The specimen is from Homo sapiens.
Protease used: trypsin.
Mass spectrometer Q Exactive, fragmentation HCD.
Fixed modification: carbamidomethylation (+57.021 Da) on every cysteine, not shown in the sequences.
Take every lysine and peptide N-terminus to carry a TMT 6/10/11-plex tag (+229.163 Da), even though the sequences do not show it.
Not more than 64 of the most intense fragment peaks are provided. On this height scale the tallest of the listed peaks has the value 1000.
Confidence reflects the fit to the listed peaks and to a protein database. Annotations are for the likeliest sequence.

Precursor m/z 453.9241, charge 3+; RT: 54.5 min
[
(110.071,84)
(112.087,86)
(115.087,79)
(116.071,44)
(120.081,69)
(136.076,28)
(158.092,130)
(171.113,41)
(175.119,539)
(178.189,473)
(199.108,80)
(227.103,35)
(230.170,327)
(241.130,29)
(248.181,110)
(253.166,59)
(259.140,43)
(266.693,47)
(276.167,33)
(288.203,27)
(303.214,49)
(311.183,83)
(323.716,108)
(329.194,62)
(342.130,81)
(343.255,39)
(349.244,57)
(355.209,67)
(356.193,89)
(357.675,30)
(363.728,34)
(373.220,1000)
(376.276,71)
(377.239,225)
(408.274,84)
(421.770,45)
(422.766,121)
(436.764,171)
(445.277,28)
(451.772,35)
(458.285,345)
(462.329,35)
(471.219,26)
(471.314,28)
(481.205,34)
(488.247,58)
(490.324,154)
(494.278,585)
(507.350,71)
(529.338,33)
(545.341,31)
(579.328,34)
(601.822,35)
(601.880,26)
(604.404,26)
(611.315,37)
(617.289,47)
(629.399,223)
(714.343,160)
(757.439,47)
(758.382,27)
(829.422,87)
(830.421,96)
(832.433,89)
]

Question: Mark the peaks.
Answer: 373.220 is y3, 494.278 is b6(2+), 175.119 is y1, 230.170 is tag ion, 377.239 is b1, 629.399 is b3-NH3, 436.764 is b5(2+), 714.343 is y6, 490.324 is b2, 158.092 is y1-NH3, 323.716 is b3(2+), 356.193 is y3-NH3, 112.087 is immonium R-NH3, 342.130 is internal PED, 199.108 is internal PT, 120.081 is immonium F, 355.209 is y3-H2O, 488.247 is y4, 349.244 is a1, 617.289 is y5, 259.140 is y2-NH3, 171.113 is internal PT-CO, 462.329 is a2, 227.103 is internal PE, 363.728 is b4-NH3(2+), 276.167 is y2, 357.675 is y6(2+), 471.219 is y4-NH3

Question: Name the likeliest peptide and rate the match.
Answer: FLRPEDPTR, 0.99

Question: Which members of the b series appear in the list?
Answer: b1, b2, b3, b5 and b6.